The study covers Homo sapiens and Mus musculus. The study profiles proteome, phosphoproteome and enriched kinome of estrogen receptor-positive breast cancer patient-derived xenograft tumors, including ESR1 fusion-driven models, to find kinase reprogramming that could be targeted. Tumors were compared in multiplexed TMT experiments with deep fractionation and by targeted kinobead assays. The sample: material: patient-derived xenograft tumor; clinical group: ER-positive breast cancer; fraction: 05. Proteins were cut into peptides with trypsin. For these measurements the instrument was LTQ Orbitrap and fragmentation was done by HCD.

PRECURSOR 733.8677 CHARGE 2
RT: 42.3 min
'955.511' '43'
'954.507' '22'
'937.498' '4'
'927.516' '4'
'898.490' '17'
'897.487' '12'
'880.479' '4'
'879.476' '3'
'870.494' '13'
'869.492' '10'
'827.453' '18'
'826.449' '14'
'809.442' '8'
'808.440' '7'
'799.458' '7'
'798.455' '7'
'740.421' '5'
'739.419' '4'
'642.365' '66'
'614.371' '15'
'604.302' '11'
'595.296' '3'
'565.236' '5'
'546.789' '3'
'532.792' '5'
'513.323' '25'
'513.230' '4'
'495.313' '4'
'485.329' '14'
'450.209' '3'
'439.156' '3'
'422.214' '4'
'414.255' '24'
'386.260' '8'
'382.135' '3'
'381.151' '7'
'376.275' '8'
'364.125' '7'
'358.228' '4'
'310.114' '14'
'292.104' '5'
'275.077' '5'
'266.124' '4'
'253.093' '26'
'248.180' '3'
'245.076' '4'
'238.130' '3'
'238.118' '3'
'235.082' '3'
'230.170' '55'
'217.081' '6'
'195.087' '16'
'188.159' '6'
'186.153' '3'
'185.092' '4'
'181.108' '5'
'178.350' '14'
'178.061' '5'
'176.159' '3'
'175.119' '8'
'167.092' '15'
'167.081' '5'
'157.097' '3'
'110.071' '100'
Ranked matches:
- (+229.16)-PSVEPSAGHDEL, probability 99%
Mods: a TMT 6/10/11-plex tag on the N-terminus
Error: -3.0 ppm
Cleavages seen: 7 of 11
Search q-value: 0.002
Protein: Stromal cell-derived factor 2-like protein 1 (SDF2L1, Q9HCN8)
Organism: Homo sapiens
Measured neutral mass: 1465.721 Da
Order not fixed by the main ion series: P1-S2, H9-L12
Annotation:
513.230 y4+
414.255 b2+ +(+229.16)-PS
513.323 b3+ +V
642.365 b4+ +E
739.419 b5+ +P
826.449 b6+ +S
897.487 b7+ +A
954.507 b8+ +G
495.313 b3-H2O+
808.440 b6-H2O+
879.476 b7-H2O+
386.260 a2+
485.329 a3+
614.371 a4+
798.455 a6+
869.492 a7+
157.097 int. PS-CO
167.081 int. PS-H2O
167.092 int. GH-CO
185.092 int. PS
195.087 int. GH
217.081 int. DE-CO
245.076 int. DE
253.093 int. HD
266.124 int. AGH
310.114 int. GHD
364.125 int. HDE-H2O
381.151 int. AGHD
382.135 int. HDE
439.156 int. GHDE
450.209 int. PSAGH
565.236 int. PSAGHD
110.071 immonium H
230.170 tag ion
799.458 a6+ iso1